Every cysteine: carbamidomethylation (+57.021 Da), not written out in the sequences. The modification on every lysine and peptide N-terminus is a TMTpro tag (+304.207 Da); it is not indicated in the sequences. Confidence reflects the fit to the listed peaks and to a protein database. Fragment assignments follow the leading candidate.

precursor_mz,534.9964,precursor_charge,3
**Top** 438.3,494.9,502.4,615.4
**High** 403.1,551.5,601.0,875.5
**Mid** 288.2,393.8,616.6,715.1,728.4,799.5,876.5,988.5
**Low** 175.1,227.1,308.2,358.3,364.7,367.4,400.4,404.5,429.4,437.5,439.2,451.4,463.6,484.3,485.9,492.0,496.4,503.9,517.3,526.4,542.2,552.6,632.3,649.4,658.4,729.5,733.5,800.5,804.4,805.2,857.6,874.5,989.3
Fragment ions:
* 288.2 = y2
* 403.1 = y3
* 502.4 = y4
* 615.4 = y5
* 308.2 = y5++
* 728.4 = y6
* 364.7 = y6++
* 799.5 = y7
* 400.4 = y7++
* 632.3 = b3
* 733.5 = b4
* 804.4 = b5
* 875.5 = b6
* 438.3 = b6++
* 988.5 = b7
* 494.9 = b7++
* 551.5 = b8++
* 601.0 = b9++
* 715.1 = b11++
* 485.9 = b7-H2O++
* 616.6 = y5 isotope
* 729.5 = y6 isotope
* 800.5 = y7 isotope
* 805.2 = b5 isotope
* 876.5 = b6 isotope
Matches:
#1 LVDTAALIVDLR (prob. 0.99)
Modified residues: only the fixed ones | Molecular formula: C66[13C]7H128N16[15N]2O21 | Error: -0.2 ppm | Intensity explained: 91% | Bond coverage: 9 of 11 | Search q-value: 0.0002 | Source protein: Retinol-binding protein 3 (Rbp3, P49194) | Location: 770-781 | Species: Mus musculus

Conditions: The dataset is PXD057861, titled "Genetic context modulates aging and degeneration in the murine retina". Origin (species): Mus musculus. Sample details: material: retina; mixed conditions: nine mouse strains at 4, 12 and 18 months, both sexes, plus pooled carrier channel. enzyme=trypsin. Run on Orbitrap Eclipse, fragmented with CID. Fragments were measured at unit resolution, so match them within 0.5 m/z.